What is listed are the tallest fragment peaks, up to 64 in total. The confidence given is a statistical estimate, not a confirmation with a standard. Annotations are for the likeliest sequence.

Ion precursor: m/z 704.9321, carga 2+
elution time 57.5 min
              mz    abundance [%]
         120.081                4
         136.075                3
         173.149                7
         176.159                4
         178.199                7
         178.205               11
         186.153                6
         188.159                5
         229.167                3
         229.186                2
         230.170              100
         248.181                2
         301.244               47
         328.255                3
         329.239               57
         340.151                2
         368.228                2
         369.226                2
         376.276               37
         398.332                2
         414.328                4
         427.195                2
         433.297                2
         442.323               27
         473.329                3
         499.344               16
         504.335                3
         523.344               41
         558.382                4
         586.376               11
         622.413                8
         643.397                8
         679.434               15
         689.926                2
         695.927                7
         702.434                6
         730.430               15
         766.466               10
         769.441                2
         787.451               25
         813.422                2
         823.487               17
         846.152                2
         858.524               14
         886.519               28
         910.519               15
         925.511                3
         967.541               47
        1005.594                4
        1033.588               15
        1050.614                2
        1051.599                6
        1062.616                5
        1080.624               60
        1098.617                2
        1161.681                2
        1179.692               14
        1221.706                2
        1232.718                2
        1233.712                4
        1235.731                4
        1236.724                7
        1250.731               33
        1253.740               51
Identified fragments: 376.276 -> y1 | 523.344 -> y2 | 622.413 -> y3 | 679.434 -> y4 | 766.466 -> y5 | 823.487 -> y6 | 910.519 -> y7 | 967.541 -> y8 | 1080.624 -> y9 | 329.239 -> b1 | 442.323 -> b2 | 499.344 -> b3 | 586.376 -> b4 | 643.397 -> b5 | 730.430 -> b6 | 787.451 -> b7 | 886.519 -> b8 | 1033.588 -> b9 | 1062.616 -> y9-18 | 769.441 -> b7-18 | 301.244 -> a1 | 414.328 -> a2 | 558.382 -> a4 | 702.434 -> a6 | 858.524 -> a8 | 1005.594 -> a9 | 695.927 -> precursor-18(2+) | 120.081 -> immonium F | 230.170 -> tag ion
Candidates:
* (tmt)-VLGSGSGVFK(tmt) (confidence 99%)
Mods: a TMT 6/10/11-plex tag on the N-terminus and a TMT 6/10/11-plex tag on K10 | Formula: C59[13C]8H111N13[15N]2O17 | Theoretical neutral mass: 1407.8491 Da | Error: +0.4 ppm | Matched intensity: 76% | Cleavages seen: 9 of 9 | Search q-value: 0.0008 | Protein: Dipeptidyl peptidase 4 (Dpp4, P28843) | Protein positions: 633-642 | Neutral mass: 1407.850 Da | Cleavage: one end was not made by the enzyme | Order not fixed by the main ion series: none

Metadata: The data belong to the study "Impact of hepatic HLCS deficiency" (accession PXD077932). Derived from Mus musculus. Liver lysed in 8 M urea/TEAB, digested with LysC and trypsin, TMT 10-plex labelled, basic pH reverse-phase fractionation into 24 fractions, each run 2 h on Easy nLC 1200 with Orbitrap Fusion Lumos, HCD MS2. Experimental condition: run type: fraction series; material: liver; genotype: Hlcs floxed; time: 24 h fasted; tmt mix: eGFP-injected control and iCre-injected Hlcs liver knockout; fraction: 12. Proteolysis was carried out with trypsin. Acquired on Orbitrap Fusion Lumos with HCD.